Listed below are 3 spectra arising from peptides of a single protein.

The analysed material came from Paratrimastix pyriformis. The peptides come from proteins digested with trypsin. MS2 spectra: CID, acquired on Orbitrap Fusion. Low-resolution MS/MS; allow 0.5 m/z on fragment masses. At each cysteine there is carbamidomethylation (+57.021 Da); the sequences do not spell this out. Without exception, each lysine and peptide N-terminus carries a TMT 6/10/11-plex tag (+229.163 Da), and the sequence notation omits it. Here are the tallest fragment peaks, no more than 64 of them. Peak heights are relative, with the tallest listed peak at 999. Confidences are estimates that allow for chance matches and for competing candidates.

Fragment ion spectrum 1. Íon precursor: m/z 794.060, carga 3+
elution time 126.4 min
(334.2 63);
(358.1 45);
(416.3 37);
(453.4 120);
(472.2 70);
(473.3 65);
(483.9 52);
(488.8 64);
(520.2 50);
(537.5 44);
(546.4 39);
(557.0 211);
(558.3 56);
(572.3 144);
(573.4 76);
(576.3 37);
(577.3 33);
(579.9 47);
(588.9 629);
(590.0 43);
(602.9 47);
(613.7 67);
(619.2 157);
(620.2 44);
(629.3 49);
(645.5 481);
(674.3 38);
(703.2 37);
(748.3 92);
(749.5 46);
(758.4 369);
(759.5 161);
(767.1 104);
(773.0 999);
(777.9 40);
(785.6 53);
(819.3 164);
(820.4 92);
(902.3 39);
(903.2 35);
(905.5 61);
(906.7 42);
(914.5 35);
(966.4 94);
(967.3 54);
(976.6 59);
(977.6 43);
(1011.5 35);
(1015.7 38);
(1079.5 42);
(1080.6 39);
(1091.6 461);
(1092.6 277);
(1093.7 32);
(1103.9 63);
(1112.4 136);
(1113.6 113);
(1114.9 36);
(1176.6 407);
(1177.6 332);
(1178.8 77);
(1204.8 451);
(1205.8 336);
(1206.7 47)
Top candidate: SVGVGEFADLPLM(ox)AEFCHR
Confidence: 99%
Labelled peaks:
416.3 → b2
453.4 → b7^2
472.2 → y3
546.4 → b9^2
572.3 → b4
588.9 → y9^2
619.2 → y4
620.2 → y4 13C
629.3 → b5
645.5 → y10^2
748.3 → y5
749.5 → y5 13C
758.4 → b6
759.5 → b6 13C
819.3 → y6
820.4 → y6 13C
905.5 → b7
906.7 → b7 13C
966.4 → y7
967.3 → y7 13C
976.6 → b8
977.6 → b8 13C
1079.5 → y8
1091.6 → b9
1092.6 → b9 13C
1176.6 → y9
1177.6 → y9 13C
1204.8 → b10
1205.8 → b10 13C

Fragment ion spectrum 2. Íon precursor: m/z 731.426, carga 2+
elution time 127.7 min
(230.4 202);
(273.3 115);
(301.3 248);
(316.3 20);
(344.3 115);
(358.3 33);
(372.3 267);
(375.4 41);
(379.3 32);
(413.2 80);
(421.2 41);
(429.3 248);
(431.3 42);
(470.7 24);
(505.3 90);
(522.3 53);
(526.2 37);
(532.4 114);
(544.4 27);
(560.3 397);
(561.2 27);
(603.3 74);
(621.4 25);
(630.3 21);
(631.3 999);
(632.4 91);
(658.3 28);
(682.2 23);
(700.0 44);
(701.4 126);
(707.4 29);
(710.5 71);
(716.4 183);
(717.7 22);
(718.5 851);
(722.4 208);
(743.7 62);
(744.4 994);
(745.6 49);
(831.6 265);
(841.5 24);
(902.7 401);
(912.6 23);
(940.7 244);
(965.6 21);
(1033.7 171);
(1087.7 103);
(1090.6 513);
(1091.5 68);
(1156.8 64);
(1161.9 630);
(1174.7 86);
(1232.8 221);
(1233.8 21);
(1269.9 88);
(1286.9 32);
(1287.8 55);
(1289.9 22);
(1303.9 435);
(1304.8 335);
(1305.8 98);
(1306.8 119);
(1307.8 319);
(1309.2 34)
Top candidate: AAGMAIPVFSIR
Confidence: 99%
Labelled peaks:
273.3 → a1
301.3 → b1
344.3 → a2
358.3 → y3-NH3
372.3 → b2
375.4 → y3
429.3 → b3
505.3 → y4-NH3
522.3 → y4
532.4 → a4
560.3 → b4
561.2 → b4 13C
621.4 → y5
631.3 → b5
632.4 → b5 13C
701.4 → y6-NH3
716.4 → a6
718.5 → y6
722.4 → prec-H2O^2
744.4 → b6
831.6 → y7
841.5 → b7
902.7 → y8
912.6 → a8
940.7 → b8
1033.7 → y9
1087.7 → b9
1090.6 → y10
1091.5 → y10 13C
1156.8 → b10-H2O
1161.9 → y11
1174.7 → b10
1269.9 → b11-H2O
1287.8 → b11

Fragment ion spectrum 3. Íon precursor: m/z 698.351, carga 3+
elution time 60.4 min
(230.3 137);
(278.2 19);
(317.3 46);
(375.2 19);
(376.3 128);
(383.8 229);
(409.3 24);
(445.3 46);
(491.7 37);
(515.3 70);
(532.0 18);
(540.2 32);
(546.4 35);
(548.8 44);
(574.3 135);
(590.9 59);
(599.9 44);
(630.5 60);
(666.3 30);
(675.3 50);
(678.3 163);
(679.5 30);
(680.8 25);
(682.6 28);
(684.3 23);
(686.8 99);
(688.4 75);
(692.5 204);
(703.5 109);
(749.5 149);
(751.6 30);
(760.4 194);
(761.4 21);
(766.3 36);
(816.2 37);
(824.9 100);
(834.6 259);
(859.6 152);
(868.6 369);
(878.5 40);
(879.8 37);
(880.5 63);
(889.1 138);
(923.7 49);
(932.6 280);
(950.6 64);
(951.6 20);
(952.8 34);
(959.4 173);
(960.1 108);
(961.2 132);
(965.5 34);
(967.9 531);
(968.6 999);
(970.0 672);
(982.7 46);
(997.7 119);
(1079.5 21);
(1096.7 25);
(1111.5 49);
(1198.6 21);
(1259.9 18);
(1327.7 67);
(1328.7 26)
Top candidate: SQEEMYNSEAYRK
Confidence: 99%
Labelled peaks:
317.3 → b1
376.3 → y1
383.8 → y4^2
445.3 → b2
546.4 → a3
574.3 → b3
590.9 → b8-H2O^2
599.9 → b8^2
630.5 → y8^2
692.5 → prec-H2O^3
703.5 → b4
749.5 → y4-NH3
760.4 → y10^2
824.9 → y11^2
834.6 → b5
859.6 → b12^2
878.5 → y5-NH3
889.1 → y12^2
982.7 → y6
997.7 → b6
1096.7 → y7
1111.5 → b7
1198.6 → b8
1259.9 → y8
1327.7 → b9
1328.7 → b9 13C

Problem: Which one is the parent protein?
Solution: 4-alpha-glucanotransferase (PAPYR_1866, A0ABQ8UTR8).

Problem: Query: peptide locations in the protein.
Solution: AAGMAIPVFSIR (330-341), SVGVGEFADLPLMAEFCHR (345-363), SQEEMYNSEAYRK (901-913).

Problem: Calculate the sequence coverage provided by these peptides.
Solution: Coverage = 44/1027 residues = 4%.